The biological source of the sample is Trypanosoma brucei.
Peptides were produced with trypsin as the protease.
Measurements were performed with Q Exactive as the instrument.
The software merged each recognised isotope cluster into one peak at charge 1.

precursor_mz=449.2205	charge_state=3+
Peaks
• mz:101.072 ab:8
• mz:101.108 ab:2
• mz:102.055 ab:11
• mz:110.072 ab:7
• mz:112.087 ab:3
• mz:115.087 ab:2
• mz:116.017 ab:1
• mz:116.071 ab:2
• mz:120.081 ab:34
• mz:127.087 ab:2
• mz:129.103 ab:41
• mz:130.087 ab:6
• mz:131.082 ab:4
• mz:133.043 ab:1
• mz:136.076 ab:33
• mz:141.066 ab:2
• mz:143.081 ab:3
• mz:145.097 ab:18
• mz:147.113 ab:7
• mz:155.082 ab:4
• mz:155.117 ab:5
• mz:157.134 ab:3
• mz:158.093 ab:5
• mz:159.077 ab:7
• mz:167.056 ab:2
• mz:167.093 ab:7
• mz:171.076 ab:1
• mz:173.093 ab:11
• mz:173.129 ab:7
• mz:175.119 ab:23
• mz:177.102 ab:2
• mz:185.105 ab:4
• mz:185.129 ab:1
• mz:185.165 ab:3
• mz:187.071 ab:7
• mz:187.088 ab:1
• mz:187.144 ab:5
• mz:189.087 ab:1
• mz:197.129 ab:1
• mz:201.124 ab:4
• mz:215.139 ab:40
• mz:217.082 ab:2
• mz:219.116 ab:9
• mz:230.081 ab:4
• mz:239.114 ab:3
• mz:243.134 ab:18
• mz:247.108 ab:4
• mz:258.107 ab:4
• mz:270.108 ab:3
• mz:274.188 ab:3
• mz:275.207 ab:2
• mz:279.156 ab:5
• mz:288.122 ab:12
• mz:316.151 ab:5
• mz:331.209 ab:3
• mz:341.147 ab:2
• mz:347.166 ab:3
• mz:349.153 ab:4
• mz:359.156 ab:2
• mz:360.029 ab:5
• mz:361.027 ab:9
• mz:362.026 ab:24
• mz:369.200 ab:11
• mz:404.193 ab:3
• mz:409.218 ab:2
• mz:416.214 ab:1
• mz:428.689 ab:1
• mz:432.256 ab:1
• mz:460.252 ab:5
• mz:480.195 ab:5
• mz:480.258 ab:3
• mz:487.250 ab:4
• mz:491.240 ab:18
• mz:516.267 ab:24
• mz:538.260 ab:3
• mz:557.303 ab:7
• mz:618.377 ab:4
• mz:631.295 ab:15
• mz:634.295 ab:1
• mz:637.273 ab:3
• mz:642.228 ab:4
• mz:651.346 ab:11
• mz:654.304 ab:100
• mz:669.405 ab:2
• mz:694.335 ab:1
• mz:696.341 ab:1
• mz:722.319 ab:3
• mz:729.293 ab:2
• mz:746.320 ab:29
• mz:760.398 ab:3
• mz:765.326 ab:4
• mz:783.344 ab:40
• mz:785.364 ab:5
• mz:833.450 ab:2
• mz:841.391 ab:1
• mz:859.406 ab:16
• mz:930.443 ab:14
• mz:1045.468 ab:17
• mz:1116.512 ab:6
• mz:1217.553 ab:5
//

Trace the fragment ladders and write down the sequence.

Precursor neutral mass is 1344.640 Da (m/z 449.2205, charge state 3+).

From the C-terminus, the y series, with water plus one proton (19.018) as its origin:
y1 175.119: +156.101 = R
y2 369.200: +194.081 = H(+57.02)
y3 516.267: +147.067 = F
y4 631.295: +115.028 = D
y5 746.320: +115.025 = D
y6 859.406: +113.086 = L/I
y7 930.443: +71.037 = A
y8 1045.468: +115.025 = D
y9 1116.512: +71.044 = A
y10 1217.553: +101.041 = T
What remains between the final y ion and the whole peptide (MH+)? 128.09 = K

With a proton (1.007) as the starting point, the b ladder from the N-terminus reads:
b? 416.214: +415.207 = a gap of unknown composition
b? 487.250: +71.036 = A

KTADALDDFH(+57.02)R, calculated mass 1344.642 Da, is the peptide that was matched. The mass differences alone cannot distinguish L from I.

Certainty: very likely
Assigned peaks: a1 at 101.108, imm. H at 110.072, imm. R-NH3 at 112.087, imm. F at 120.081, y1-NH3 at 158.093, y1 at 175.119, y2++ at 185.105, internal ADA at 258.107, y4++ at 316.151, internal TADA at 359.156, y2 at 369.200, b4 at 416.214, b5 at 487.250, y3 at 516.267, y4 at 631.295, y5-NH3 at 729.293, y5 at 746.320, y6-H2O at 841.391, y6 at 859.406, y7 at 930.443, y8 at 1045.468, y9 at 1116.512, y10 at 1217.553